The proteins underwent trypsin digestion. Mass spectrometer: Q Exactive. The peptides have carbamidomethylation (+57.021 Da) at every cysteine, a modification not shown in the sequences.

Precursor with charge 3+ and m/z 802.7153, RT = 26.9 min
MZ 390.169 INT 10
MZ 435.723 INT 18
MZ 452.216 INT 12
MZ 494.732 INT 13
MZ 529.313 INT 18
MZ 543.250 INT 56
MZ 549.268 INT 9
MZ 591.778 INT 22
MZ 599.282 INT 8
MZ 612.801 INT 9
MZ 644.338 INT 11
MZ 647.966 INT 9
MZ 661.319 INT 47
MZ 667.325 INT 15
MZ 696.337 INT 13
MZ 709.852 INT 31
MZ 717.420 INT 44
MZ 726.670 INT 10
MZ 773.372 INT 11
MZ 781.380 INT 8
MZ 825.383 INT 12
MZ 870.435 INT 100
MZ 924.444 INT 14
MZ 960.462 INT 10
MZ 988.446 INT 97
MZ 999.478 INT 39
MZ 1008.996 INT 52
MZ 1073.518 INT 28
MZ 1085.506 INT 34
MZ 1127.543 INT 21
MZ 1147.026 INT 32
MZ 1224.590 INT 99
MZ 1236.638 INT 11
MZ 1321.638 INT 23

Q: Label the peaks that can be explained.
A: 529.31 is y5 | 644.34 is y6 | 773.37 is y7 | 870.44 is y8 | 435.72 is y8++ | 999.48 is y9 | 1127.54 is y10 | 1224.59 is y11 | 612.80 is y11++ | 1321.64 is y12 | 661.32 is y12++ | 709.85 is y13++ | 960.46 is y17++ | 1009.00 is y18++ | 1073.52 is y19++ | 1147.03 is y20++ | 390.17 is b3 | 988.45 is b8 | 494.73 is b8++ | 1085.51 is b9 | 543.25 is b9++ | 591.78 is b10++ | 924.44 is b8-CH4SO | 781.38 is precursor-CH4SO+++ | 452.22 is int(PPQE) | 549.27 is int(PPPQE) | 599.28 is int(PSREE) | 696.34 is int(PSREEP)

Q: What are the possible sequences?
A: IM(ox)EPSREEPPPQEPEDVGPTR
P(correct): 0.99

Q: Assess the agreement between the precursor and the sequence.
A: The calculated m/z is 802.7129, so the error is +3.0 ppm.

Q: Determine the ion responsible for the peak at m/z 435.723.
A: The ion at m/z 435.723 is y8++, corresponding to the last 8 residues (PEDVGPTR), charge 2+.